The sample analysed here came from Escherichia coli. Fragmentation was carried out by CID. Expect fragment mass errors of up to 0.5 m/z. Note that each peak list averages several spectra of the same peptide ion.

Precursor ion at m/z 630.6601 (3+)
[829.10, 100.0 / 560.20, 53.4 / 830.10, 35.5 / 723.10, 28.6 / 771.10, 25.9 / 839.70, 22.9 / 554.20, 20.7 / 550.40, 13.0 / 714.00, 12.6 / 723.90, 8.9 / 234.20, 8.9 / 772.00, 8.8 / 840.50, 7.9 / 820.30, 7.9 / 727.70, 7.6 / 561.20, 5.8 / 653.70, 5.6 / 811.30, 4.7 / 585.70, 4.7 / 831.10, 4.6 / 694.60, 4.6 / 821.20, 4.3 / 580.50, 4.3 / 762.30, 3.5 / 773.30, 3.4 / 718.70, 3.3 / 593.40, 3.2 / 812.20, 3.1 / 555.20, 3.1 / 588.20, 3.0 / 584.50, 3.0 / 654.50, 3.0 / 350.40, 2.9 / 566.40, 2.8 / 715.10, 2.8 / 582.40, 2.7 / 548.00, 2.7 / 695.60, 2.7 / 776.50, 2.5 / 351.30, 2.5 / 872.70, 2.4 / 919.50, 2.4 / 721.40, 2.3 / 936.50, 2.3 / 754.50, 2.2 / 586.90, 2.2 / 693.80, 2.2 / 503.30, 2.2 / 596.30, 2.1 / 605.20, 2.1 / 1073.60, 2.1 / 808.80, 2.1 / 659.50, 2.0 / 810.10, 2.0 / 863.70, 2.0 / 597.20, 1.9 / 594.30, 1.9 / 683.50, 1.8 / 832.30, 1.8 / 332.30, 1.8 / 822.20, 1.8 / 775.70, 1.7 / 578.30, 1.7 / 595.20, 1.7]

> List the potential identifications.
1. LVHSFHSYFLRPGDSK | 99%

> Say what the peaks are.
| m/z | ion |
|---|---|
| 234.20 | y(2) |
| 350.40 | b(3) |
| 503.30 | y(5) |
| 554.20 | y(14)-H2O³⁺ |
| 560.20 | y(14)³⁺ or b(9)²⁺ |
| 566.40 | b(5)-H2O |
| 584.50 | b(5) |
| 659.50 | y(6) |
| 694.60 | b(11)²⁺ |
| 721.40 | b(6) |
| 754.50 | y(7)-H2O |
| 771.10 | y(13)²⁺ |
| 829.10 | b(14)²⁺ |
| 839.70 | y(14)²⁺ |
| 919.50 | y(8) |

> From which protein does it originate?
Acyl-CoA thioesterase 2 (tesB, P0AGG2), residues 56 to 71.

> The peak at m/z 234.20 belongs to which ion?
At m/z 234.20: y(2), corresponding to the last 2 residues (SK), charge 1+.

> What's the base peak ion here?
m/z 829.10 is b(14)²⁺: the first 14 residues (LVHSFHSYFLRPGD), charge 2+.